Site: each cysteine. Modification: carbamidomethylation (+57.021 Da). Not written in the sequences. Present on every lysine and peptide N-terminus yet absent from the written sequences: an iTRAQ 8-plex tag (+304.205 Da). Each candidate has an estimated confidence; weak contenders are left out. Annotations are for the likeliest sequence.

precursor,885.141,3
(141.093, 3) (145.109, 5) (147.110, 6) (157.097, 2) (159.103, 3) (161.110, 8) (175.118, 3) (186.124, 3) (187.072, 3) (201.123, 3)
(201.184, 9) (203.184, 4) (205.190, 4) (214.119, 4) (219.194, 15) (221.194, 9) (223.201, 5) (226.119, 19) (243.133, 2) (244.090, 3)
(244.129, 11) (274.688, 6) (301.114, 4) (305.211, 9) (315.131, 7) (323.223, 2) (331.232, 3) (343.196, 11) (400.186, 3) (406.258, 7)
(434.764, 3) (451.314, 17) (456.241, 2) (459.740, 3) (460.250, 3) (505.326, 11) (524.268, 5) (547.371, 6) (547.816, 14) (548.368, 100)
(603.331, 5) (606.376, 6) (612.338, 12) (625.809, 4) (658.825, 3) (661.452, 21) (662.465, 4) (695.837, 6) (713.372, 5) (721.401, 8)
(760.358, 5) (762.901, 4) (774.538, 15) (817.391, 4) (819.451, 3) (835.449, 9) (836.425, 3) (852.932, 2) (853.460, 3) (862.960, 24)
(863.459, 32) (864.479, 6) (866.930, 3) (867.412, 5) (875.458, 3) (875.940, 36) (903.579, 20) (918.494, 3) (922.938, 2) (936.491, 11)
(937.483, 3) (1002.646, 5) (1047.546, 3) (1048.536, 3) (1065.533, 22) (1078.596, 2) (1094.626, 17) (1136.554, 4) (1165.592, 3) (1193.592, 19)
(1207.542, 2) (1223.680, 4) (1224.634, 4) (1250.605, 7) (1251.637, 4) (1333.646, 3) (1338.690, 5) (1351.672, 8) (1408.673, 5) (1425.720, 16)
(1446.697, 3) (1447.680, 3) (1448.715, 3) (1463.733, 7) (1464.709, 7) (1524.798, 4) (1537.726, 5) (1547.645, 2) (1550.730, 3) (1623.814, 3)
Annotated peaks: 451.314: y1+ +K; 548.368: y2+ +P; 274.688: y2++; 661.452: y3+ +L; 331.232: y3++; 774.538: y4+ +I; 903.579: y5+ +E; 1002.646: y6+ +V; 406.258: b1+ +T; 505.326: b2+ +V; 606.376: b3+ +T; 721.401: b4+ +D; 835.449: b5+ +N; 936.491: b6+ +T; 1065.533: b7+ +E; 1193.592: b8+ +Q; 1250.605: b9+ +G; 1351.672: b10+ +T; 1408.673: b11+ +G; 1537.726: b12+ +E; 1333.646: b10-H2O+; 1165.592: a8+; 301.114: internal GEN; 315.131: internal EQG; 456.241: internal NVEI; 305.211: whole tag
Suggested sequence: TVTDNTEQGTGENVEILPK [99%]
Calculated monoisotopic mass: 2652.4068 Da
Bonds covered: 18 of 18
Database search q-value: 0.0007
Protein: Nicotinate phosphoribosyltransferase (PTTT1_LOCUS23215, A0A8J9X3K5)
Position in protein: 249-267
Taxon: Phaeodactylum tricornutum

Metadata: Organism of origin: Phaeodactylum tricornutum. Peptides were generated by digestion with trypsin. Mass spectrometer used: LTQ Orbitrap Velos.